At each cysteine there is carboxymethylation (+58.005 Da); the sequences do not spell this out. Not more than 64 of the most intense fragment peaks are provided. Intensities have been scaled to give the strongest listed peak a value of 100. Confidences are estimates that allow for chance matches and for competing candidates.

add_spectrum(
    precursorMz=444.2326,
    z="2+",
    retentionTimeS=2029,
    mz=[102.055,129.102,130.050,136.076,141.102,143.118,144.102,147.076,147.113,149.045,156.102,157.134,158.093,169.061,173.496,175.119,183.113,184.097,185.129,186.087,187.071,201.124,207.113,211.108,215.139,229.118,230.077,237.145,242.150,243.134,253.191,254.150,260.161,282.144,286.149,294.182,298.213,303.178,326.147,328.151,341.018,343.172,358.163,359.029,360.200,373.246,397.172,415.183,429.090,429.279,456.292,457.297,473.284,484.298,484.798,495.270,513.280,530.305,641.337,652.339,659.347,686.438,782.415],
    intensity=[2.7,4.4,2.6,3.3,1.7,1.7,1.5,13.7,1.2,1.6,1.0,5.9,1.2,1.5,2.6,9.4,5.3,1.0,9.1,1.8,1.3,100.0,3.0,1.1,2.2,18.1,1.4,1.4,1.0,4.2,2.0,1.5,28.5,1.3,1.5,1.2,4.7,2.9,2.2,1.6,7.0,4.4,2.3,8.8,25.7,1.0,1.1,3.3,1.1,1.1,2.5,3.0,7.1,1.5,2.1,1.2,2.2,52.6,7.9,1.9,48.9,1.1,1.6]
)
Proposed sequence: DLEGLGQR
Confidence: 0.99
Mods: none; Formula: C36H62N12O14; Theoretical neutral mass: 886.4508 Da; Precursor error: -0.2 ppm; Matched intensity: 69%; Bond coverage: 6 of 7; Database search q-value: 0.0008; Measured neutral mass: 886.451 Da
Marked peaks:
immonium E: 102.055
y1-NH3: 158.093
int(EG-H2O): 169.061
y1: 175.119
int(GQ): 186.087
int(EG): 187.071
a2: 201.124
b2-H2O: 211.108
int(LE-CO): 215.139
b2: 229.118
y4++: 237.145
int(LE): 243.134
y2-NH3: 286.149
y2: 303.178
y3-NH3: 343.172
b3: 358.163
y3: 360.200
b4-H2O: 397.172
b4: 415.183
y4: 473.284
y5-NH3: 513.280
y5: 530.305
y6-H2O: 641.337
y6: 659.347

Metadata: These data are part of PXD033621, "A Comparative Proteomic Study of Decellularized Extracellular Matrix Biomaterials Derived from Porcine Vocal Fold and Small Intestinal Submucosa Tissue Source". The sample was sourced from Sus scrofa. Experimental condition: material: vocal fold; treatment: decellularized. Enzymatic digestion was performed using trypsin. Instrument | Orbitrap Fusion.